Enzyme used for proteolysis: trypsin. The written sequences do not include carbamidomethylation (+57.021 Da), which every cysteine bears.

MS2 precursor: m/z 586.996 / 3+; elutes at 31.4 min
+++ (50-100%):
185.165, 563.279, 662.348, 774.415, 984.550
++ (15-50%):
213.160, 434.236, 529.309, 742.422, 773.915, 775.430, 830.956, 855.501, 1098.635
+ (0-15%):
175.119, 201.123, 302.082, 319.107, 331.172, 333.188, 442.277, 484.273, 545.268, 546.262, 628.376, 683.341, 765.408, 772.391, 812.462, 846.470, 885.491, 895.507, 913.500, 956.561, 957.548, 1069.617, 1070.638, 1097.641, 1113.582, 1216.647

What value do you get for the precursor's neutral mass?
The expression (m/z − 1.00728) × 3 evaluates to 1757.966 Da.

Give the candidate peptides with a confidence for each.
VISSRPTATALVETSAR (confidence 99%)

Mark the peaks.
y1 (175.119), y3 (333.188), y4 (434.236), y5 (563.279), y6 (662.348), y7 (775.430), y8 (846.470), y12 (1216.647), y15++ (773.915), b2 (213.160), b8 (812.462), b10 (984.550), b11 (1097.641), y5-H2O (545.268), y15-NH3++ (765.408), b9-H2O (895.507), a2 (185.165), internal IS (201.123), internal SSR (331.172)

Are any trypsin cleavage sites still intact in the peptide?
No site was missed.